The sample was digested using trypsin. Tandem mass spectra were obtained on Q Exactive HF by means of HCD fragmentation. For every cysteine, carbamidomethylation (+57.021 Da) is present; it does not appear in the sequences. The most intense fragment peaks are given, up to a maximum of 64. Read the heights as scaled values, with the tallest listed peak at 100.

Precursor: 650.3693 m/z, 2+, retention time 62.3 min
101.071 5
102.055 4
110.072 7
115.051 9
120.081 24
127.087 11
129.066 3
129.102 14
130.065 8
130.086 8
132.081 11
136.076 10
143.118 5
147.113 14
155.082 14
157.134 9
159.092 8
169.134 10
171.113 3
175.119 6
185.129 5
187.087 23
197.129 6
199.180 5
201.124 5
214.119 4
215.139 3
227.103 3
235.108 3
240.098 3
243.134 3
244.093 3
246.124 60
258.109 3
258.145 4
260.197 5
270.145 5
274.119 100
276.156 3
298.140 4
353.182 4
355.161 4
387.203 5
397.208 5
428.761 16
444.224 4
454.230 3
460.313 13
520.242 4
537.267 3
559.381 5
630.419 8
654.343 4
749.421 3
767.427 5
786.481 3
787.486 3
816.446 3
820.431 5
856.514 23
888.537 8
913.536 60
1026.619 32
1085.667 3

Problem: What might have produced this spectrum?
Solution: SWLGPEAVSLLK 99%

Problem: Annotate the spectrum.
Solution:
147.113: y1
260.197: y2
460.313: y4
559.381: y5
630.419: y6
856.514: y8
428.761: y8++
913.536: y9
1026.619: y10
274.119: b2
387.203: b3
444.224: b4
129.102: y1-H2O
130.086: y1-NH3
246.124: a2
127.087: GP-CO internal
143.118: LG-CO internal
155.082: GP internal
171.113: LG internal
201.124: SL internal
227.103: PE internal
258.145: AVS internal
298.140: PEA internal
355.161: GPEA internal
397.208: LGPE internal
102.055: E immonium
159.092: W immonium

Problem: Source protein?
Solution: Motile sperm domain-containing protein 2 (Mospd2, Q9CWP6), residues 200 to 211.

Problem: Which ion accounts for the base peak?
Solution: The ion observed at m/z 274.119 is b2. It represents the first 2 residues (SW), charge 1+.